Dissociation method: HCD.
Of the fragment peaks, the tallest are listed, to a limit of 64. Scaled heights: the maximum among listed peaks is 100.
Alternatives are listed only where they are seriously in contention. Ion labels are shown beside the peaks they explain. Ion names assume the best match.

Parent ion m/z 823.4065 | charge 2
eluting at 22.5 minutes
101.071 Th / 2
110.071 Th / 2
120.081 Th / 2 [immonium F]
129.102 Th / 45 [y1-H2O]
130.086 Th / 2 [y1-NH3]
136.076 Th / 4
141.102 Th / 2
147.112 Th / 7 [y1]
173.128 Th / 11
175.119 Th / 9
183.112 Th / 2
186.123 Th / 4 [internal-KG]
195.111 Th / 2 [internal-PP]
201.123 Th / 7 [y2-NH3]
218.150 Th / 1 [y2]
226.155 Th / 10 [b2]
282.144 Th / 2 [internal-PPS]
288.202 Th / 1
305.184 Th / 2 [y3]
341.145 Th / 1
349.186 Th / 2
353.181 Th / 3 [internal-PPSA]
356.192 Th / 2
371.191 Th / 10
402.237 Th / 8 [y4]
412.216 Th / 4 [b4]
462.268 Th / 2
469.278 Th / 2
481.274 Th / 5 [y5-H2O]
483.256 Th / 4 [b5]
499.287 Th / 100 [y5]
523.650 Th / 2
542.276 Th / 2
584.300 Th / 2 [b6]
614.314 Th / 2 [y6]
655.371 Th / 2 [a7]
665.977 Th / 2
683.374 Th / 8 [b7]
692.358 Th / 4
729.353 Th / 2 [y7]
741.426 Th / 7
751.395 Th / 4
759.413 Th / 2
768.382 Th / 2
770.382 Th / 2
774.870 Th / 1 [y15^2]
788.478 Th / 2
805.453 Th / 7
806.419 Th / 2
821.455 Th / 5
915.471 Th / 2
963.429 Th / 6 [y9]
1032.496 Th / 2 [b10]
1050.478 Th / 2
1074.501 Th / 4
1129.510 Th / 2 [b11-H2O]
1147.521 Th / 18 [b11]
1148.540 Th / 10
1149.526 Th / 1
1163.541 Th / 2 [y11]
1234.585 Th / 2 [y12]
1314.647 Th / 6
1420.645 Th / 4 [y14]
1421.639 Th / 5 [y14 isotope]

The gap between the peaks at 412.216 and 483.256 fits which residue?
The spacing comes out at 71.040. That corresponds to alanine (A), residue mass 71.037.

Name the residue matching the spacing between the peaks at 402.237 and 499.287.
gap=97.050; residue=proline (P); residue mass=97.053

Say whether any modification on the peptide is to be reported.
Negative.

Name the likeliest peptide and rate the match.
PKGEATVSFDDPPSAK (99%)

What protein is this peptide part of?
TATA-binding protein-associated factor 2N (TAF15, Q92804), residues 282 to 297.

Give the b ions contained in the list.
b2, b4, b5, b6, b7, b10 and b11.

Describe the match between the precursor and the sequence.
The m/z calculates to 823.4070, so the error is -0.6 ppm.

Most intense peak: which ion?
m/z: 499.287 | Ion: y5 | Description: the last 5 residues (PPSAK), charge 1+